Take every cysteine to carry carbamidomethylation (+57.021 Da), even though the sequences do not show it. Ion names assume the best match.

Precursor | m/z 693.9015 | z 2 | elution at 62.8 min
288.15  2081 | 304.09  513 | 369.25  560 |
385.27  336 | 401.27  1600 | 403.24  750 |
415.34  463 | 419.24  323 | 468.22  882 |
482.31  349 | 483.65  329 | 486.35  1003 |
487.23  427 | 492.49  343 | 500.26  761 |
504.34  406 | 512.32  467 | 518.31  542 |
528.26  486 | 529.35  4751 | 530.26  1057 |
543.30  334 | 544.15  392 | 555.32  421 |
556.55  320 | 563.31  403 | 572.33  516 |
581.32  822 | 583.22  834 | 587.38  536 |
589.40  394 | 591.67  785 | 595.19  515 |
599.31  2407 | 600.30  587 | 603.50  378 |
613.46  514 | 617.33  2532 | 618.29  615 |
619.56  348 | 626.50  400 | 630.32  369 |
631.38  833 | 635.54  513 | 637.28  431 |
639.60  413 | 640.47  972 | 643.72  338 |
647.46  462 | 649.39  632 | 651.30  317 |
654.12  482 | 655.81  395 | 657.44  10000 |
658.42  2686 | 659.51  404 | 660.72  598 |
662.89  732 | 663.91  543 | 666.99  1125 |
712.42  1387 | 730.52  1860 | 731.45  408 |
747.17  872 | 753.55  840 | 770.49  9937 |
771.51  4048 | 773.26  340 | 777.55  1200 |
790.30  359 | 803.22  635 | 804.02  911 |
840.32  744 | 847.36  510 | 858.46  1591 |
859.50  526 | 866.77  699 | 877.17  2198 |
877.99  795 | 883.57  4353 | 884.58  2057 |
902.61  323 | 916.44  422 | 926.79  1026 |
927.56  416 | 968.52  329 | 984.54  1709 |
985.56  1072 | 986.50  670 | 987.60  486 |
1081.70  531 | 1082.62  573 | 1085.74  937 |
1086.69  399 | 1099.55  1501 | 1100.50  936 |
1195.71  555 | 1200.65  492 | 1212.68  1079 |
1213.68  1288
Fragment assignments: {"288.15": "y2", "401.27": "y3", "529.35": "y4", "657.44": "y5", "770.49": "y6", "883.57": "y7", "984.54": "y8", "1085.74": "y9", "1200.65": "y10", "403.24": "b4", "504.34": "b5", "617.33": "b6", "730.52": "b7", "858.46": "b8", "1099.55": "b10", "1212.68": "b11", "512.32": "y4-NH3", "640.47": "y5-NH3", "753.55": "y6-NH3", "385.27": "b4-H2O", "486.35": "b5-H2O", "599.31": "b6-H2O", "712.42": "b7-H2O", "968.52": "b9-H2O", "1082.62": "b10-NH3", "1195.71": "b11-NH3", "530.26": "y4 iso1", "600.30": "b6-H2O iso1", "618.29": "b6 iso1", "658.42": "y5 iso1", "731.45": "b7 iso1", "771.51": "y6 iso1", "859.50": "b8 iso1", "884.58": "y7 iso1", "985.56": "y8 iso1", "1086.69": "y9 iso1", "1100.50": "b10 iso1"}
Rank 1: VSDTTLLQQLIR, probability 0.99
Mods: none
Calculated monoisotopic mass: 1385.7878 Da
Mass error: +0.4 ppm
Backbone bonds with an ion: 10 of 11
Taxon: Trypanosoma cruzi

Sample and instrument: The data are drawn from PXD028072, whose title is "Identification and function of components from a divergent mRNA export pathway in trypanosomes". organism=Trypanosoma cruzi Dm28c. Experimental condition: strain: Dm28c; genotype: wild type. The sample was digested using trypsin. Spectra were acquired on LTQ Orbitrap XL ETD. Low-resolution MS/MS; allow 0.5 m/z on fragment masses.